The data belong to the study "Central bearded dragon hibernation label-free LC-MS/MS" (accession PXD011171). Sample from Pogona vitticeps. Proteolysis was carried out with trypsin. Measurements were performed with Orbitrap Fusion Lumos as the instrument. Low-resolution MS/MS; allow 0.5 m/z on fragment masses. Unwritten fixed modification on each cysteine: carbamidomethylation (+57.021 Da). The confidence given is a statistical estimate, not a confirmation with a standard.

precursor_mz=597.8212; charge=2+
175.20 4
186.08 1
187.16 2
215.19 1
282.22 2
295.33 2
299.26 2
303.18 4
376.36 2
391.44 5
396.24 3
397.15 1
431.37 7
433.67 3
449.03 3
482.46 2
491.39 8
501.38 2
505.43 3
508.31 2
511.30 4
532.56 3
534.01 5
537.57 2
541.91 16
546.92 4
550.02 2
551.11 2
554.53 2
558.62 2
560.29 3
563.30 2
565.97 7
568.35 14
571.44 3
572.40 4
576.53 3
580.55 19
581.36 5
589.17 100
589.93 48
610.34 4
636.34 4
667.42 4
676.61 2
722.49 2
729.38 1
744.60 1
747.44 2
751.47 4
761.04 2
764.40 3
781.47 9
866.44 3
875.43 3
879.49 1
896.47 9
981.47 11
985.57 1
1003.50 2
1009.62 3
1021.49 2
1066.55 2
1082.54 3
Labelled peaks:
175.20	y1
186.08	b2
303.18	y2
391.44	y6++
396.24	b4-H2O
431.37	y3
505.43	y8++
511.30	b5-NH3
534.01	y9++
568.35	y4
589.17	prec-H2O++
610.34	b6-NH3
667.42	y5
747.44	b7-NH3
781.47	y6
875.43	b8-NH3
896.47	y7
1003.50	b9-NH3
1009.62	y8
Sequences that fit:
1) QGLDNVHKQR 99%
Modified residues: none
Matched intensity: 48%
Species: Pogona vitticeps
Precursor neutral mass: 1193.628 Da
Residues the ladder does not order: none